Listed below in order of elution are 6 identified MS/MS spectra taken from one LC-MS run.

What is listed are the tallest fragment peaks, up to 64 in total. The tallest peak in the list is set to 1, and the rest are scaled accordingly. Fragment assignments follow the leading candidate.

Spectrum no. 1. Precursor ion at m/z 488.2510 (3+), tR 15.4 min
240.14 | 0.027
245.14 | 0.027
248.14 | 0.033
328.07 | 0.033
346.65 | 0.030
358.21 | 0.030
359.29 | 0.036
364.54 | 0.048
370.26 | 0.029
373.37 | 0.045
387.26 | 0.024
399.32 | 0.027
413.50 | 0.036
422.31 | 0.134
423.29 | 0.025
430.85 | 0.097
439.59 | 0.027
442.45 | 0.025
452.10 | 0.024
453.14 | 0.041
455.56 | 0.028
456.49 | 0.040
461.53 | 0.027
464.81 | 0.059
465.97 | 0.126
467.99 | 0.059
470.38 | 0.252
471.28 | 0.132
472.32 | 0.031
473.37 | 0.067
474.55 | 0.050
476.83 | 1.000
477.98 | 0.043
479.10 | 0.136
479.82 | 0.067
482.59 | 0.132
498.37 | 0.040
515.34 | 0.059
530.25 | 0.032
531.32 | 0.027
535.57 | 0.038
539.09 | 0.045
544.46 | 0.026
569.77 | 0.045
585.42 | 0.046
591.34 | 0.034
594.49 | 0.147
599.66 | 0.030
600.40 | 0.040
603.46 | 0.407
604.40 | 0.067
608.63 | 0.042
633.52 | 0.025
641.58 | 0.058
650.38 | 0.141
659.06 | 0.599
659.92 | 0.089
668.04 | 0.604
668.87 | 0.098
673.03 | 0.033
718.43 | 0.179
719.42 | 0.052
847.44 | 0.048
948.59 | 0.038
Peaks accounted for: 248.14 y2; 718.43 y6; 847.44 y7; 948.59 y8; 668.04 y11^2+; 387.26 b3; 515.34 b4; 430.85 b7^2+; 659.06 b11^2+; 585.42 y5-H2O; 465.97 y8-H2O^2+; 594.49 y10-H2O^2+; 603.46 y5 or y10^2+; 482.59 precursor-H2O^3+; 719.42 y6 isotope
Candidate sequences:
#1 KEEKTEDINQTK 0.99
Explained intensity: 42% | Cleavages seen: 8 of 11 | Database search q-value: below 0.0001 | Observed mass: 1461.731 Da | Stretches of unproven order: I8-Q10

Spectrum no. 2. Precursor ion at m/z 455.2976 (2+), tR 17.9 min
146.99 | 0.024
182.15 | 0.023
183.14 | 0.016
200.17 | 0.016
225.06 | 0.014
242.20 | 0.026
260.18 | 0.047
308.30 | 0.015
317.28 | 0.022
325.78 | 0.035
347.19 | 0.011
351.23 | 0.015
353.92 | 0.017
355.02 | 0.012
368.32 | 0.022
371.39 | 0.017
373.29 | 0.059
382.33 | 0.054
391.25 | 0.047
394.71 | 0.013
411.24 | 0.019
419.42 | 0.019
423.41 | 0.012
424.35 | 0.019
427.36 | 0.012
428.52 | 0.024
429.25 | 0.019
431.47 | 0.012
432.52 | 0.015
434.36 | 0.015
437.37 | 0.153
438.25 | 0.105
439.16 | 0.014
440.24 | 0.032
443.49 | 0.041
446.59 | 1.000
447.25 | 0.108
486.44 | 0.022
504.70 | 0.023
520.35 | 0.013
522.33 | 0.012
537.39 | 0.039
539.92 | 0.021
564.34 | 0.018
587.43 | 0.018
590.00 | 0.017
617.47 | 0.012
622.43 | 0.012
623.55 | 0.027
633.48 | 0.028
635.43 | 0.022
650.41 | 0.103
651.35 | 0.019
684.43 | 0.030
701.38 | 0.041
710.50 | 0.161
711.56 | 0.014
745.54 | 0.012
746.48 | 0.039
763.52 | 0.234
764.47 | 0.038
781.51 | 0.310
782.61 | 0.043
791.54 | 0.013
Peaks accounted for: 146.99 y1; 260.18 y2; 373.29 y3; 486.44 y4; 623.55 y5; 710.50 y6; 781.51 y7; 391.25 y7^2+; 537.39 b5; 650.41 b6; 763.52 b7; 242.20 y2-H2O; 182.15 b2-H2O; 633.48 b6-NH3; 746.48 b7-NH3; 446.59 precursor-H2O^2+; 447.25 precursor-NH3^2+; 651.35 b6 isotope; 711.56 y6 isotope; 782.61 y7 isotope
Candidate sequences:
#1 KASHILIK 0.99
Explained intensity: 68% | Cleavages seen: 7 of 7 | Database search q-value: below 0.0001 | Observed mass: 908.581 Da | Stretches of unproven order: none

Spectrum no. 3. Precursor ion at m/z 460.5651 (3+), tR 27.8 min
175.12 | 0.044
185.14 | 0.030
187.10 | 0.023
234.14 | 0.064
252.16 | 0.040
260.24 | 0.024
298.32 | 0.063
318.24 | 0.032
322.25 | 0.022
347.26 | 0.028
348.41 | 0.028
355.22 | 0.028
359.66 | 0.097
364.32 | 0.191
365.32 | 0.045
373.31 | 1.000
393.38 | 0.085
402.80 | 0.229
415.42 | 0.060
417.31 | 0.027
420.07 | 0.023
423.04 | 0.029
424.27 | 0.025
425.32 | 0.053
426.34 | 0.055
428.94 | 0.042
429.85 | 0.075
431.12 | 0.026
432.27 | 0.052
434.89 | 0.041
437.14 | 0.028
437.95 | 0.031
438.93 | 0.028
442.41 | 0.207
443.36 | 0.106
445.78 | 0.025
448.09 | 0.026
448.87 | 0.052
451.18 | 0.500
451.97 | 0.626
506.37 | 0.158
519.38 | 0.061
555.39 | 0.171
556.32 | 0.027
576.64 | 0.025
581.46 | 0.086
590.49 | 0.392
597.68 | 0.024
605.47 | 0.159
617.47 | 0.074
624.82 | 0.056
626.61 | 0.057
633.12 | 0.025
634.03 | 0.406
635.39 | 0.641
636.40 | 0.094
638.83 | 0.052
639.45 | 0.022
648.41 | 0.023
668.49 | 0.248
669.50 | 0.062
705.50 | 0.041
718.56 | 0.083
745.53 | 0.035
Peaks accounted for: 519.38 y4; 648.41 y5; 745.53 y6; 373.31 y6^2+; 590.49 y9^2+; 634.03 y10^2+; 364.32 b3; 635.39 b5; 581.46 y9-H2O^2+; 365.32 b3 isotope; 636.40 b5 isotope
Candidate sequences:
#1 LSYRDPEDKEK 0.99
Explained intensity: 41% | Cleavages seen: 6 of 10 | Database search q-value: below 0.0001 | Observed mass: 1378.673 Da | Stretches of unproven order: R4-D5, D8-K11

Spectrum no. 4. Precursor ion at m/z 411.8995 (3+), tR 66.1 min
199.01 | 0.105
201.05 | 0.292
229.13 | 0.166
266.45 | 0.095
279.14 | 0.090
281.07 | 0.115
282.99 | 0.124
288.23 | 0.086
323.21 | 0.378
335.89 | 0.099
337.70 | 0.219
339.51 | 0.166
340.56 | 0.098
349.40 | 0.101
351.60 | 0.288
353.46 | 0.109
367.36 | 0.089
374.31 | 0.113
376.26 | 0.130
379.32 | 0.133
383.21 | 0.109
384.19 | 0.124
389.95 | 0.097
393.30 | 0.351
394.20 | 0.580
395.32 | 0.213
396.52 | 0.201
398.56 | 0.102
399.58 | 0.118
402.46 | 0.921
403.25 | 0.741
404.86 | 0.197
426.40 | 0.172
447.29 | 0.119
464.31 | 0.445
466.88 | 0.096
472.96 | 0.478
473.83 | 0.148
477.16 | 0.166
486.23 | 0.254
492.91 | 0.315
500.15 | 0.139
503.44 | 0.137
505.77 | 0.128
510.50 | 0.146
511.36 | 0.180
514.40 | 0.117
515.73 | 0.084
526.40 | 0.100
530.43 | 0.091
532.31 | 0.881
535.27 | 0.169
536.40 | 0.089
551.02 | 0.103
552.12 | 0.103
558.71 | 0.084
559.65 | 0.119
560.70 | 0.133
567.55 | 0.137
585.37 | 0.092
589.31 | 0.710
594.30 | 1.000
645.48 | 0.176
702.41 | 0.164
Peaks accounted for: 288.23 y2; 532.31 y4; 645.48 y5; 323.21 y5^2+; 404.86 y6^2+; 426.40 b4; 589.31 b5; 702.41 b6; 530.43 b9^2+
Candidate sequences:
#1 KPSLYLEDLR 0.99
Explained intensity: 20% | Cleavages seen: 5 of 9 | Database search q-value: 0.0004 | Observed mass: 1232.677 Da | Stretches of unproven order: K1-L4, E7-D8

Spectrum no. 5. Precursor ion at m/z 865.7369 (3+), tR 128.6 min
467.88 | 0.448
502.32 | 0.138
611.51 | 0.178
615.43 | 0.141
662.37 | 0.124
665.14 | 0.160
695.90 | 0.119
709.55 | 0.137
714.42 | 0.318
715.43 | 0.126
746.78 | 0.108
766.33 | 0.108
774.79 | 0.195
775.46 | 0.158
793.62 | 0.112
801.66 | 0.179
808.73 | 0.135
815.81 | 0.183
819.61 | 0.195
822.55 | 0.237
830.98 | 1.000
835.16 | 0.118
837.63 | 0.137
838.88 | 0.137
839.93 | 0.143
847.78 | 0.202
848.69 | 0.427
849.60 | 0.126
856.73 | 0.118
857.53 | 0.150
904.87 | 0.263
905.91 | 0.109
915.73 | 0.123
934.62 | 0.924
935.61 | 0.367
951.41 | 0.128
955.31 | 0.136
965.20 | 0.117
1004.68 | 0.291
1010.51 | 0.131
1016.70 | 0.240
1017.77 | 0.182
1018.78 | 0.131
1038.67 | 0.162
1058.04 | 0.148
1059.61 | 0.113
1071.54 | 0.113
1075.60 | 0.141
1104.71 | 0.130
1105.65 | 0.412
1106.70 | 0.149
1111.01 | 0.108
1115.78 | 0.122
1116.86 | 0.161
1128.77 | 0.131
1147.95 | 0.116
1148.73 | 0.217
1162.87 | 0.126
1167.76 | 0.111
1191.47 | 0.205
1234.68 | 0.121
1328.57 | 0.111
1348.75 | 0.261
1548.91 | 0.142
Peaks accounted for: 709.55 y7; 837.63 y8; 934.62 y9; 467.88 y9^2+; 1104.71 y11; 848.69 y16^2+; 965.20 y18^2+; 1038.67 y19^2+; 1328.57 b12; 665.14 b12^2+; 746.78 b13^2+; 774.79 b14^2+; 830.98 b15^2+; 822.55 b15-H2O^2+; 935.61 y9 isotope
Candidate sequences:
#1 TSDSEFTMDNSLYGLPQGSAFSLK 0.90
Explained intensity: 37% | Cleavages seen: 9 of 23 | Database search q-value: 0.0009 | Observed mass: 2594.189 Da | Stretches of unproven order: T1-E5, T7-M8, D9-L12, G18-K24

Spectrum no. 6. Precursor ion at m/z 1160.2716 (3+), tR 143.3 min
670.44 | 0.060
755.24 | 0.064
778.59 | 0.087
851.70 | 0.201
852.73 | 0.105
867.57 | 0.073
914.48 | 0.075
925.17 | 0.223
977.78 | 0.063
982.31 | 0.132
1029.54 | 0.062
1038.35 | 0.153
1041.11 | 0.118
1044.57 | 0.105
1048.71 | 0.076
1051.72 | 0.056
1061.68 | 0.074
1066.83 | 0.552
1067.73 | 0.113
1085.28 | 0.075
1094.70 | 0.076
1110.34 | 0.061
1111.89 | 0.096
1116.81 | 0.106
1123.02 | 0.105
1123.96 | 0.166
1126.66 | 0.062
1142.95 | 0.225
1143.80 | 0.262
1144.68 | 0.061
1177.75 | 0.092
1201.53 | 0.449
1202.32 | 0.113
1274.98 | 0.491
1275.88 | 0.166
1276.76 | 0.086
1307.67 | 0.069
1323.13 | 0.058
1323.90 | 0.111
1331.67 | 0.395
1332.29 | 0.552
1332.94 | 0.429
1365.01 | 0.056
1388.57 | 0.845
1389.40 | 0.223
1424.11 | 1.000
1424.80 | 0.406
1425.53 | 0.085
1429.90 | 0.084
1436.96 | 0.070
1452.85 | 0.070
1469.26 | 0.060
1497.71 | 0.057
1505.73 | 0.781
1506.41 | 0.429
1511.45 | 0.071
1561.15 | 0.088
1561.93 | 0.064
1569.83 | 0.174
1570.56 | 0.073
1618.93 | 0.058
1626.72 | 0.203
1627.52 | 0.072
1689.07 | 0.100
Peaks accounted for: 851.70 y8; 1094.70 y10; 1307.67 y12; 925.17 y17^2+; 1038.35 y19^2+; 1066.83 y20^2+; 1201.53 y23^2+; 1274.98 y24^2+; 1331.67 y25^2+; 1388.57 y26^2+; 1424.11 y27^2+; 1505.73 y28^2+; 1626.72 y30^2+; 1177.75 b10; 1143.80 b21^2+; 914.48 b8-NH3; 977.78 b18-H2O^2+; 1123.02 y21^2+ or y31^3+; 852.73 y8 isotope
Candidate sequences:
#1 INNQYALNFVGLGLIVQNAENVQDGSKDIFGK 0.99
Explained intensity: 52% | Cleavages seen: 15 of 31 | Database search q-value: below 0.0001 | Observed mass: 3477.793 Da | Stretches of unproven order: I1-N2, N3-Q4, G11-L12, V16-E20, Q23-D24, G25-K32

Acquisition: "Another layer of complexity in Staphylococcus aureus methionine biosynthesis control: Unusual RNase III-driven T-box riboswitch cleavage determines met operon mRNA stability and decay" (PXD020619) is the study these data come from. The sample was sourced from Staphylococcus aureus subsp. aureus str. Newman. enzyme=trypsin. Tandem mass spectra were obtained by CID. The fragment scans are low resolution (about ±0.5 m/z).